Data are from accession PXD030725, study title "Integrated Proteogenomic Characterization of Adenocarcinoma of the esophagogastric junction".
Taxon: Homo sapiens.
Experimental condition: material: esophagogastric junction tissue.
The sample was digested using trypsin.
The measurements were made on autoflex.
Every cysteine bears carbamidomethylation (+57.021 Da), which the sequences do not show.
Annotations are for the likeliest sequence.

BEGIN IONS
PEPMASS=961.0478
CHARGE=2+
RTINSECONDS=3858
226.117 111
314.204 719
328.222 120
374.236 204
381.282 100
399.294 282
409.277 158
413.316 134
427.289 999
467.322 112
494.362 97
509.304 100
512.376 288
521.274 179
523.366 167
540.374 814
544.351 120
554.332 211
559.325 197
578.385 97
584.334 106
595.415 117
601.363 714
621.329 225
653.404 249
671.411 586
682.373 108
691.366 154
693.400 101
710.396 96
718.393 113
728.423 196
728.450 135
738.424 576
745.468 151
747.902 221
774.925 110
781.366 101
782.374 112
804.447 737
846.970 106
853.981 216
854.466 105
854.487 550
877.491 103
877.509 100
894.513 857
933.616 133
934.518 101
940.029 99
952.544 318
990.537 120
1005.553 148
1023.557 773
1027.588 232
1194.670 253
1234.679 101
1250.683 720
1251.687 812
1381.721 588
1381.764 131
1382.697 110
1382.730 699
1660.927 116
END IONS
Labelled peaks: 314.204 b3 | 374.236 y3 | 399.294 a4 | 409.277 b4-18 | 427.289 b4 | 512.376 a5 | 540.374 b5 | 544.351 y5 | 584.334 y6-17 | 601.363 y6 | 653.404 b6-18 | 671.411 b6 | 691.366 y13^2 | 738.424 y7 | 747.902 y14^2 | 804.447 y15^2 | 853.981 y16^2 | 877.491 y9-17 | 894.513 y9 | 952.544 precursor-17^2 | 1005.553 y10-18 | 1023.557 y10 | 1027.588 b9 | 1250.683 y12 | 1251.687 y12 13C | 1381.721 y13 | 1382.730 y13 13C | 1660.927 b16
Proposed sequence: TLVLLMGK(ac)EGVHGGLINK
Posterior probability: 0.90
PTMs: acetylation on K8 | Chemical formula: C86H149N23O24S | Monoisotopic mass: 1920.0867 Da | Error: -2.9 ppm | Backbone bonds with an ion: 12 of 17 | Observed mass: 1920.081 Da | Residues the ladder does not order: T1-L2, G7-K8, G10-V11, G14-L15, N17-K18